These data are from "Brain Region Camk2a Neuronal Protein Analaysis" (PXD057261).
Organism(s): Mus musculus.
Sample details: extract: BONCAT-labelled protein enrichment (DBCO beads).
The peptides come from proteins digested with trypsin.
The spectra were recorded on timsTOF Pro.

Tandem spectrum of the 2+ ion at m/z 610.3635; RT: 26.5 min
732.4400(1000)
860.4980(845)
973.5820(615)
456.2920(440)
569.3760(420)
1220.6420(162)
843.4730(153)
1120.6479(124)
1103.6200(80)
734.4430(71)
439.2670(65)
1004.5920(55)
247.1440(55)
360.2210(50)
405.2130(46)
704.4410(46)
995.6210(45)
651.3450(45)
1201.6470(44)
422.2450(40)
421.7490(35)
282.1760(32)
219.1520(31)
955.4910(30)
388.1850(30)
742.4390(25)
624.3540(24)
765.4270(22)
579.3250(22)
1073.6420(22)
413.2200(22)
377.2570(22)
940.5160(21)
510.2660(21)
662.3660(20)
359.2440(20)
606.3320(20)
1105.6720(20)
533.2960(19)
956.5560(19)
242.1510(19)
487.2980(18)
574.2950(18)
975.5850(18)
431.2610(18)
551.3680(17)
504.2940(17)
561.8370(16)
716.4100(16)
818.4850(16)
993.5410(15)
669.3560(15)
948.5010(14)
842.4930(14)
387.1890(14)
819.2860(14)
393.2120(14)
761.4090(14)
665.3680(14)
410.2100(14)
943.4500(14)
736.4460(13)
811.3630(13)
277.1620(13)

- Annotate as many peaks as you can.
  359.2440 -> y3 +AIR, 456.2920 -> y4 +P, 569.3760 -> y5 +L, 732.4400 -> y6 +Y, 860.4980 -> y7 +Q, 973.5820 -> y8 +L, 487.2980 -> y8++, 1120.6479 -> y9 +F, 247.1440 -> b2 +VF, 651.3450 -> b5 +LQY, 439.2670 -> y4-NH3, 956.5560 -> y8-NH3, 1103.6200 -> y9-NH3, 843.4730 -> b7-H2O, 219.1520 -> a2, 242.1510 -> int. LQ, 405.2130 -> int. LQY

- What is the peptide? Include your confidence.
  VFLQYLPAIR (prob. 99%)

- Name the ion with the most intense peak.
  Peak m/z 732.4400 -> y6: the last 6 residues (YLPAIR), charge 1+.

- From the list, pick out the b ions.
  b2 and b5.

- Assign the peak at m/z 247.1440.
  m/z 247.1440 = b2; the first 2 residues (VF), charge 1+.

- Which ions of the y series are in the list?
  y3, y4, y5, y6, y7, y8 and y9.